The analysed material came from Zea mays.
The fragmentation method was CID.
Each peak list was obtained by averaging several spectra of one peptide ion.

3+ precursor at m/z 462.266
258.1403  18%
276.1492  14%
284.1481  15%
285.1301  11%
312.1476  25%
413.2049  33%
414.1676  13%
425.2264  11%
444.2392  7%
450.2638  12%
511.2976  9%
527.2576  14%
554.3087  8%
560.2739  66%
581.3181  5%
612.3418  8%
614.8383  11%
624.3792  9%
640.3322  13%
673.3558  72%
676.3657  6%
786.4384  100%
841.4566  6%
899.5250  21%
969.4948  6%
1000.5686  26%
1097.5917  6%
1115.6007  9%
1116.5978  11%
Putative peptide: GVLDTLLIFHEK [99%]
Modified residues: none; Elemental formula: C65H105N15O18; Calculated monoisotopic mass: 1383.7762 Da; Intensity explained: 80%; Backbone bonds with an ion: 9 of 11; Order not fixed by the main ion series: G1-V2, E11-K12
Identified fragments: 276.1492 y2, 413.2049 y3, 560.2739 y4, 673.3558 y5, 786.4384 y6, 899.5250 y7, 450.2638 y7²⁺, 1000.5686 y8, 1115.6007 y9, 614.8383 y10²⁺, 258.1403 y2-H2O, 1097.5917 y9-H2O, 581.3181 b6-H2O, 285.1301 FH internal, 414.1676 FHE internal, 511.2976 LIFH internal, 527.2576 IFHE internal, 1116.5978 y9 iso1